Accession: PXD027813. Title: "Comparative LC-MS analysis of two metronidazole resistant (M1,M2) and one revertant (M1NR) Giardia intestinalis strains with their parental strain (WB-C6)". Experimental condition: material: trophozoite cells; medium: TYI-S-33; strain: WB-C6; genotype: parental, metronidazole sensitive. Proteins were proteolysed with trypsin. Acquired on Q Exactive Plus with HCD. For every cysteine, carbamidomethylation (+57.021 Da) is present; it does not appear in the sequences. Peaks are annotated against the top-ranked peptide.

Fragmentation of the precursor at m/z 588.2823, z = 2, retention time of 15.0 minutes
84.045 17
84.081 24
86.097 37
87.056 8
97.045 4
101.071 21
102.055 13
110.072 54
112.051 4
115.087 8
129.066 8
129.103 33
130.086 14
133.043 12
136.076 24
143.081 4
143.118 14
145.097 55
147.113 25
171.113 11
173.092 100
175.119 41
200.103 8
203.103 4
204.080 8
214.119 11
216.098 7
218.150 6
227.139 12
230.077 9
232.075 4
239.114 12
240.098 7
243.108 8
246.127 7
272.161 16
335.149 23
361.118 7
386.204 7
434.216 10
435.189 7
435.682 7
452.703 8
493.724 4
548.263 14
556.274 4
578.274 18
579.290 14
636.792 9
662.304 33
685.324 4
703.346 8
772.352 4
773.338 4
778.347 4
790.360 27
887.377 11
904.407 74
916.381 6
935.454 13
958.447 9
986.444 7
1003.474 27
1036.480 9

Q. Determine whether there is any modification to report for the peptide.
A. Modifications to report: none.

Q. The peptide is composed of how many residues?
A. It contains 10 residues.

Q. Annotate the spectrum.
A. b(2) 173.09 | y(7) 904.41 | a(2) 145.10 | y(1) 175.12 | y(5) 662.30 | y(6) 790.36 | y(8) 1003.47 | y(2) 335.15 | Imm-Q 101.07 | Imm-Q-17 84.05 | b(3) 272.16 | y(4) 548.26 | internal AV-28 143.12 | Imm-C(cam) 133.04 | internal VN 214.12 | internal AV 171.11 | y(7)-17 887.38 | y(3) 434.22 | internal NQ 243.11 | y(7)^2+ 452.70 | Imm-N 87.06 | y(8)-17 986.44 | b(4) 386.20 | y(8)-17^2+ 493.72 | y(6)-17 773.34

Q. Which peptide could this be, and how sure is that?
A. TAVNQNNVCR [secure, 99%]

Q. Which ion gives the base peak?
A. m/z 173.092 is due to b(2), that is, the first 2 residues (TA), charge 1+.

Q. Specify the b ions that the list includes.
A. b2, b3 and b4.